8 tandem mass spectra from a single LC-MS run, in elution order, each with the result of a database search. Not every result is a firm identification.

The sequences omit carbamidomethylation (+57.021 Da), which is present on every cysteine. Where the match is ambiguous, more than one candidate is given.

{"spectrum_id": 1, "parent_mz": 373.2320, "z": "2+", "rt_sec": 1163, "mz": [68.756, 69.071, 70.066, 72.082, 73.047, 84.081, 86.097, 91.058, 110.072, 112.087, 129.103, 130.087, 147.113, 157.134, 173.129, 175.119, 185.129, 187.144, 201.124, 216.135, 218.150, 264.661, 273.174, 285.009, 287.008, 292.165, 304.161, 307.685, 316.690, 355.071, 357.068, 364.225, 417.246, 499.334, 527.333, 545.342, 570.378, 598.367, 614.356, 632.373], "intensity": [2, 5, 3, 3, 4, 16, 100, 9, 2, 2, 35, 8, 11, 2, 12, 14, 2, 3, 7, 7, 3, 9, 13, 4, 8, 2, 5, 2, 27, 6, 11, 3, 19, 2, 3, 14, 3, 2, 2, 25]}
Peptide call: unidentified
Neutral mass: 744.449 Da

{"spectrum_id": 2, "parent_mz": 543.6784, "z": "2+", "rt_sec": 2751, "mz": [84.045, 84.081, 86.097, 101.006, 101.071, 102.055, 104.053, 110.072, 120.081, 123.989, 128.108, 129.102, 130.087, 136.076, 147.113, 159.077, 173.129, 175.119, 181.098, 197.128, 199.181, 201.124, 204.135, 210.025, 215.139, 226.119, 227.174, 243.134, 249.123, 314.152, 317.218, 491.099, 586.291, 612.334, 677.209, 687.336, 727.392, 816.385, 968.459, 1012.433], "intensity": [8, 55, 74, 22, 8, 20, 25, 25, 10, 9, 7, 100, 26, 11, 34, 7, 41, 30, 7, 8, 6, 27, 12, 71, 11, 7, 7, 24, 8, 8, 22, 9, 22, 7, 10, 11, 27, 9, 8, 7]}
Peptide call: unassigned
Neutral mass: 1085.342 Da

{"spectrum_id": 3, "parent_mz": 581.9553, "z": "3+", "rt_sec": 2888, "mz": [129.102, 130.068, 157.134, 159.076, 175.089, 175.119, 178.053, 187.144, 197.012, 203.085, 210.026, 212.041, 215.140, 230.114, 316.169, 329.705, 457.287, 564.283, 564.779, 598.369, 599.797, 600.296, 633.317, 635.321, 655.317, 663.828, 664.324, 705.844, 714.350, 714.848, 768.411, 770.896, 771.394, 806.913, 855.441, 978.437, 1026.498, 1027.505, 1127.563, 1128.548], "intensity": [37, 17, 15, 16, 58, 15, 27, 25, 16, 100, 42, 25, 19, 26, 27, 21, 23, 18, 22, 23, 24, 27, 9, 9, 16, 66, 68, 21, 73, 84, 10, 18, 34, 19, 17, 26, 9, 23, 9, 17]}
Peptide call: not identified
Neutral mass: 1742.844 Da

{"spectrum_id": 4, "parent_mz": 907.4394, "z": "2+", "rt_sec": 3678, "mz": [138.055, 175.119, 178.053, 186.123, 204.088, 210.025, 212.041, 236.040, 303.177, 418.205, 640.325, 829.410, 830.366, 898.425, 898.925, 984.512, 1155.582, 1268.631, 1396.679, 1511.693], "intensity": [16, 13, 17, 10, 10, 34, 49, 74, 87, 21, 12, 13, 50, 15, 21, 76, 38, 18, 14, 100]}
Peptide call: NVPTSTLRDPEADDQR 90%
Monoisotopic mass: 1812.8602 Da; Error: +2.2 ppm; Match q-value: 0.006; Protein match: Cytochrome b-c1 complex subunit Rieske, mitochondrial (RFeSP, Q9VQ29); Neutral mass: 1812.864 Da
Ions assigned:
m/z 175.119: y1
m/z 186.123: a2
m/z 303.177: y2
m/z 418.205: y3
m/z 830.366: y7
m/z 898.425: p-H2O++
m/z 898.925: p-NH3++
m/z 984.512: b9
m/z 1396.679: b13
m/z 1511.693: b14

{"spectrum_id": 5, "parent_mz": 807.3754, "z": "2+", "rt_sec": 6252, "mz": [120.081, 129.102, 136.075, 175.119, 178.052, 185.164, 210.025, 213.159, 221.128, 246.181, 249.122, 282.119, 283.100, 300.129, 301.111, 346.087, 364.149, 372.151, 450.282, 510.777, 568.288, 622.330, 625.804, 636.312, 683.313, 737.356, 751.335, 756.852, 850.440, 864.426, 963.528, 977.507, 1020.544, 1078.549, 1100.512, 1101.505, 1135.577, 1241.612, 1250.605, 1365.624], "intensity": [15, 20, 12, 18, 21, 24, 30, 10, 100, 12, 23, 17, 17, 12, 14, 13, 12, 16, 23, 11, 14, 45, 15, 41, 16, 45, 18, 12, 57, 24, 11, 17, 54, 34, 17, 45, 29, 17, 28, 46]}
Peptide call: unidentified
Neutral mass: 1612.736 Da

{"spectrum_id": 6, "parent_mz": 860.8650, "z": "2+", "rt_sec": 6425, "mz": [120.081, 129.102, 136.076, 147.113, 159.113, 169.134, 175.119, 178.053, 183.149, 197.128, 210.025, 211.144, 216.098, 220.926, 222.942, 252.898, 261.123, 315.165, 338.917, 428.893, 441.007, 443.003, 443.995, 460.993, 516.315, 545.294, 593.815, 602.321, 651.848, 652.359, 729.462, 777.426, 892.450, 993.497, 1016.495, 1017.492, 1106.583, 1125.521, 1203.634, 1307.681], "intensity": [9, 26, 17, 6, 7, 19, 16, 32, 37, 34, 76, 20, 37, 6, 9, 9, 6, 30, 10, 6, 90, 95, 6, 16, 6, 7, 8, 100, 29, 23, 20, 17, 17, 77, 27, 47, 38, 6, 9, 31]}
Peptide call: unknown
Neutral mass: 1719.715 Da

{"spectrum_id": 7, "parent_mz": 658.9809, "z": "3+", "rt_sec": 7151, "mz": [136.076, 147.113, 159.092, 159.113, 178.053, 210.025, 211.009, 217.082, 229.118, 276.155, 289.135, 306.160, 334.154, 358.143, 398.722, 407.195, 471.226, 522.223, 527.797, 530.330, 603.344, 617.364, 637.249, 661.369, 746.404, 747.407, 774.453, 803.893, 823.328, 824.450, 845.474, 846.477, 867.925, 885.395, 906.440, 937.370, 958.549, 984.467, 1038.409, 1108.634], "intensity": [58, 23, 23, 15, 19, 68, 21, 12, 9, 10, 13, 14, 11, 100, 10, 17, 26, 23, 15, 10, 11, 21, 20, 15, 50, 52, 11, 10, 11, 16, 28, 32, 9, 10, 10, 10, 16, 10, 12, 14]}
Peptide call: none found
Neutral mass: 1973.921 Da

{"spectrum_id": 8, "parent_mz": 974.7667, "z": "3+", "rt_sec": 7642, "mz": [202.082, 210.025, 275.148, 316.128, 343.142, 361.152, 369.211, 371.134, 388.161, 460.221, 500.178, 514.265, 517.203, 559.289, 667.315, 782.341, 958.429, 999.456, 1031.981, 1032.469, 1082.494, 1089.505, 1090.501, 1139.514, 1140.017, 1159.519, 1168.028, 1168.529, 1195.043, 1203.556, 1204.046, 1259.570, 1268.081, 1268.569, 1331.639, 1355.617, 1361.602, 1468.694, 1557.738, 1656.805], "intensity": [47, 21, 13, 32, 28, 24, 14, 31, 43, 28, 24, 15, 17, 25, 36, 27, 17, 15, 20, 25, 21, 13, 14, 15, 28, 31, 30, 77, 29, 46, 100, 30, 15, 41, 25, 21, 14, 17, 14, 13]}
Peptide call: unassigned
Neutral mass: 2921.278 Da

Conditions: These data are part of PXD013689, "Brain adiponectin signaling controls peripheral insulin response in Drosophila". The sample was obtained from Drosophila melanogaster. Anti-Myc µMACS immunoprecipitation from whole larval lysate, SDS elution, trypsin digestion, nanoLC-MS/MS on EASY-nLC 1000 with Q Exactive Plus; Mascot/Proline identification, spectral-count quantification with an edgeR negative-binomial test. Sample conditions: material: whole larvae lysate; extract: anti-Myc immunoprecipitation. The peptides come from proteins digested with trypsin.